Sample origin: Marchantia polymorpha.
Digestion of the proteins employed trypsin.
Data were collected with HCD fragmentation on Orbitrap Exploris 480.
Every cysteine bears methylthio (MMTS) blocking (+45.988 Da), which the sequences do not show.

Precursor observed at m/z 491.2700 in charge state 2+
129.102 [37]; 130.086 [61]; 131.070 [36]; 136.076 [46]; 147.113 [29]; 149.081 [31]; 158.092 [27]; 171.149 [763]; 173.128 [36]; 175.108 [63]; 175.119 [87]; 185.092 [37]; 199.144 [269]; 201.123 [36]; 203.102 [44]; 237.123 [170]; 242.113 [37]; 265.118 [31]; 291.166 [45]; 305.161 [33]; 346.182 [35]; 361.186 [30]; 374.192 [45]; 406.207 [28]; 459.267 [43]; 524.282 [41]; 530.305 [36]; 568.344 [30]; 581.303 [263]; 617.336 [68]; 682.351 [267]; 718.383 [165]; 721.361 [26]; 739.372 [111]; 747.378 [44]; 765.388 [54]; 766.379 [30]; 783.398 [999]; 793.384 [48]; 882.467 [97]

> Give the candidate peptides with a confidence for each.
VVTTGTTFR (confidence 99%)

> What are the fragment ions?
y7 783.398, a2 171.149, b2 199.144, y6 682.351, y5 581.303, y8 882.467, y1 175.119, internal-TT-CO 175.108, y7-H2O 765.388, internal-TT 203.102, y4 524.282, internal-TT-H2O 185.092, internal-VT 201.123, internal-VT-CO 173.128, y2-NH3 305.161, y7-NH3 766.379, y3-NH3 406.207, y1-NH3 158.092

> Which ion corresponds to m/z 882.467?
Peak at m/z 882.467, assigned y8: the last 8 residues (VTTGTTFR), charge 1+.

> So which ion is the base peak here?
The identity of the m/z 783.398 peak is y7: the last 7 residues (TTGTTFR), charge 1+.